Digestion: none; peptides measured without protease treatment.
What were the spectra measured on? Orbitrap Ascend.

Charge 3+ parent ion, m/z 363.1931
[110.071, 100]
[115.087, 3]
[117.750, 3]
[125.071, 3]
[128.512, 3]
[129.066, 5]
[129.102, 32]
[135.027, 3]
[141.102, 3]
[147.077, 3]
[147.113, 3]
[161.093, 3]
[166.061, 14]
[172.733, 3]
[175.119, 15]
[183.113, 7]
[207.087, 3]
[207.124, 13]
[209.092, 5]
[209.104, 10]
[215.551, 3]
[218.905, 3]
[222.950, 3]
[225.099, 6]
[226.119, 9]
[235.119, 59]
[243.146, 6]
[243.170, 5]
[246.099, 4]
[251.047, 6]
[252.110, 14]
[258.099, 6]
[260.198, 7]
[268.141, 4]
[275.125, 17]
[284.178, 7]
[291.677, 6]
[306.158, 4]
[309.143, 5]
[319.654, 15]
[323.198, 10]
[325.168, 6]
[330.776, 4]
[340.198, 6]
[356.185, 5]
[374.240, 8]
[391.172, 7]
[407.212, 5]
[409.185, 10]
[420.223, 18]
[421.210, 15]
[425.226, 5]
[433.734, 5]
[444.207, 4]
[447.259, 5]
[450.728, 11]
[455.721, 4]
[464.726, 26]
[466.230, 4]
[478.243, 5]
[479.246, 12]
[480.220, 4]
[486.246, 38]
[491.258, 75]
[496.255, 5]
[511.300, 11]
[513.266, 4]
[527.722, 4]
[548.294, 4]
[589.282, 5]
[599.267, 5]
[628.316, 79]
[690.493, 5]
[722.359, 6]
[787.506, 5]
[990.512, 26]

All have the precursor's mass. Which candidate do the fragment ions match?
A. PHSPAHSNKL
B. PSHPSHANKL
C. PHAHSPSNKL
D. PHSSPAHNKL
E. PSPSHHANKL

D fits best.

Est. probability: 99%
Assigned peaks: 110.07 Imm-H, 207.12 a2, 235.12 b2, 243.17 y2-17, 260.20 y2, 306.16 int(PAH), 340.20 y6^2+, 374.24 y3, 391.17 b4-18, 409.19 b4, 511.30 y4, 548.29 int(PAHNK), 990.51 y9